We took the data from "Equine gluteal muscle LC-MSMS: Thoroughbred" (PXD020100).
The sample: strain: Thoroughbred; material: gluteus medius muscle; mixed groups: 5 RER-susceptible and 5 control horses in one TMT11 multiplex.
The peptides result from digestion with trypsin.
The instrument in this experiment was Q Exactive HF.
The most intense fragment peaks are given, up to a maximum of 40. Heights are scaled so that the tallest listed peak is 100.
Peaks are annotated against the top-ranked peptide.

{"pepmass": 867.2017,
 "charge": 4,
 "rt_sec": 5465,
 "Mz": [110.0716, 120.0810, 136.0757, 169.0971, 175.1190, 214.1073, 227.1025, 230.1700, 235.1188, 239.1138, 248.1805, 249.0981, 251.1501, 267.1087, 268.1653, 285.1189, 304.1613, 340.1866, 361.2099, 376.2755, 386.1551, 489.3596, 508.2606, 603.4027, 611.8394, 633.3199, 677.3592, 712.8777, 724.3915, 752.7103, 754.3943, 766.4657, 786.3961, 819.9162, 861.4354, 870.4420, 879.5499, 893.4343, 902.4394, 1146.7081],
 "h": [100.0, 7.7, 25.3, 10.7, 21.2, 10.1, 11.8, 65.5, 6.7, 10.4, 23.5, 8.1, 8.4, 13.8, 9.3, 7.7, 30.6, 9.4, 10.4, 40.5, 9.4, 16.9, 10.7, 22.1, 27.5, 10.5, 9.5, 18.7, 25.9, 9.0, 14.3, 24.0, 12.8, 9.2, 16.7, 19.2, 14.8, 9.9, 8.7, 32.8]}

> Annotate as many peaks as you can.
| m/z | ion |
|---|---|
| 110.0716 | imm. H |
| 230.1700 | cleaved tag |
| 376.2755 | y1 |
| 1146.7081 | y8 |
| 611.8394 | b6^2+ |
| 136.0757 | imm. Y |
| 766.4657 | y4 |
| 603.4027 | y3 |
| 712.8777 | b8^2+ |
| 489.3596 | y2 |
| 879.5499 | y5 |
| 267.1087 | internal HE |
| 786.3961 | b9^2+ |
| 227.1025 | internal EP |
| 169.0971 | internal PA |
| 508.2606 | b2 |
| 239.1138 | internal TH |
| 893.4343 | b11-18^2+ |
| 677.3592 | b7^2+ |
| 268.1653 | internal PAV |
| 902.4394 | b11^2+ |
| 251.1501 | internal HL |
| 249.0981 | internal HE-18 |

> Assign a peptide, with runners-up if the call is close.
- (+229.16)-YDK(+229.16)IEDMAM(+15.99)MTHLHEPAVLYNLK(+229.16) (strong)
- (+229.16)-YDK(+229.16)IEDMAMM(+15.99)THLHEPAVLYNLK(+229.16) (very weak)
Same sequence; the site is what is uncertain.

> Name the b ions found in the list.
b2, b6, b7, b8, b9 and b11.

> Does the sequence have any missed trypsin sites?
1, C-terminal to K3.